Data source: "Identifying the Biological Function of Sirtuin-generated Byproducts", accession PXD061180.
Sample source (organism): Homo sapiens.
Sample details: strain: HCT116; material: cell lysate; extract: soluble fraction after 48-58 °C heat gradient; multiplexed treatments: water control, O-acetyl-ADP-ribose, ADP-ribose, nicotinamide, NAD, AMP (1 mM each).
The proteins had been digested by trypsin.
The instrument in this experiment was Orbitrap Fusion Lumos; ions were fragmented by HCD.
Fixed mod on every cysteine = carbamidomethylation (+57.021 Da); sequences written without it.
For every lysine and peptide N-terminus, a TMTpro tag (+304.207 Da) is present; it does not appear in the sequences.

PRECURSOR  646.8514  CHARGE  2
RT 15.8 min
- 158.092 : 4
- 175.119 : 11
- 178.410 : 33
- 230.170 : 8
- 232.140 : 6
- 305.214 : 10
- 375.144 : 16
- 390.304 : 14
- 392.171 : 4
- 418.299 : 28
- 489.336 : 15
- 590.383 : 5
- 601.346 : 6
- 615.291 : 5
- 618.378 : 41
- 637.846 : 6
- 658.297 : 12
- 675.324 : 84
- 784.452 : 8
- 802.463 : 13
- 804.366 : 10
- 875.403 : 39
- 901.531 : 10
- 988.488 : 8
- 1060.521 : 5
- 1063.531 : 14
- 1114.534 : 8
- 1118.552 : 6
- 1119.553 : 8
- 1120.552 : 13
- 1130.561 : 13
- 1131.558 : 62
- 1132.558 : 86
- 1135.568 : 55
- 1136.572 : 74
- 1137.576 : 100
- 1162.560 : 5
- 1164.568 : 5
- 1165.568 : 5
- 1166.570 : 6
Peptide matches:
- IAEPSVCGR: almost certain
Mods: only the fixed ones | Formula: C48[13C]7H94N14[15N]2O17S | Calculated monoisotopic mass: 1291.6879 Da | Bond coverage: 7 of 8 | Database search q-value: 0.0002 | Protein match: DNA replication licensing factor MCM4 (MCM4, P33991) | Protein's organism: Homo sapiens
Ions assigned:
675.32  y6
618.38  b3
875.40  y8
418.30  b1
375.14  y3-NH3
489.34  b2
390.30  a1
802.46  b5
658.30  y6-NH3
175.12  y1
901.53  b6
305.21  intact tag
804.37  y7
784.45  b5-H2O
637.85  precursor-H2O 2+
232.14  y2
590.38  a3
158.09  y1-NH3
392.17  y3